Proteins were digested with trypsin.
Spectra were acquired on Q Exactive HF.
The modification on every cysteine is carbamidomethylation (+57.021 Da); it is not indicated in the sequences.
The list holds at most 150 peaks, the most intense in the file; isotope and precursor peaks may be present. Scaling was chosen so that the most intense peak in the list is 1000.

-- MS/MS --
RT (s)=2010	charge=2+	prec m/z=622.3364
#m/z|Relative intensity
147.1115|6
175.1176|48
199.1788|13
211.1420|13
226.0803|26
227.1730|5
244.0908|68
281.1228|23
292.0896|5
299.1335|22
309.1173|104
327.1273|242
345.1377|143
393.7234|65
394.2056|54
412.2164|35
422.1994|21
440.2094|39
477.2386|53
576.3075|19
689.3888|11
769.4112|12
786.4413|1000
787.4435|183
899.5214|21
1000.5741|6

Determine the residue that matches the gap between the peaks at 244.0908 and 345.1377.
The gap comes to 101.0469. The residue that fits is threonine (T), residue mass 101.0477.

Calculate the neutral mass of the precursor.
1242.658 Da, found by subtracting 1.00728 from the m/z and multiplying the difference by 2.

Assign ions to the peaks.
- 175.12: y1 +R
- 477.24: y4 +SQS
- 576.31: y5 +V
- 689.39: y6 +L
- 786.44: y7 +P
- 393.72: y7++
- 899.52: y8 +I
- 1000.57: y9 +T
- 244.09: b2 +EN
- 345.14: b3 +T
- 769.41: y7-NH3
- 226.08: b2-H2O
- 327.13: b3-H2O
- 440.21: b4-H2O
- 211.14: internal IP
- 787.44: y7 M+1

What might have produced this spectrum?
ENTIPLVSQSR [very high]

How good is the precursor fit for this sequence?
The deviation from the calculated m/z of 622.3357 is +1.2 ppm.

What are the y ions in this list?
y1, y4, y5, y6, y7, y8 and y9.